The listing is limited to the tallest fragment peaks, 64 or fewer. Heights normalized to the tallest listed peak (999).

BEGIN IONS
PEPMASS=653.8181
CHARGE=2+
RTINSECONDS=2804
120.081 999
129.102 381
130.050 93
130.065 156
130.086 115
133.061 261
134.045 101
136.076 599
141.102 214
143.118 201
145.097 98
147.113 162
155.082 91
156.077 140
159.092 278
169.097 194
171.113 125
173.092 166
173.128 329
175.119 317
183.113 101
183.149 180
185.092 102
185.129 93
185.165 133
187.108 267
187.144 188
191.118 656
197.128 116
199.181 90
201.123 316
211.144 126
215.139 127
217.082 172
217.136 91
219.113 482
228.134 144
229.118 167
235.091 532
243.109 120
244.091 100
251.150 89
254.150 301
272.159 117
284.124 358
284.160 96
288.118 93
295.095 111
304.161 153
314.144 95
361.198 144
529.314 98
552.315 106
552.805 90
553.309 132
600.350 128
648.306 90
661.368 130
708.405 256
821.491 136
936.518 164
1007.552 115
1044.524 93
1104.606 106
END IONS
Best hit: AFAGDIANQLATD (outside chance)
Observed mass: 1305.622 Da
Fragment annotation:
134.05 y1
235.09 y2
219.11 b2
217.08 y2-H2O
288.12 y3-H2O
191.12 a2
244.09 internal AGD
314.14 internal ANQ
120.08 Imm-F

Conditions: Sample: Mus musculus. Recorded for this sample: material: kidney mitochondrial membranes; genotype: wild type; health: healthy; time: age 4-5 weeks. Proteolysis was carried out with trypsin. Precursors were fragmented using HCD; instrument: Q Exactive HF.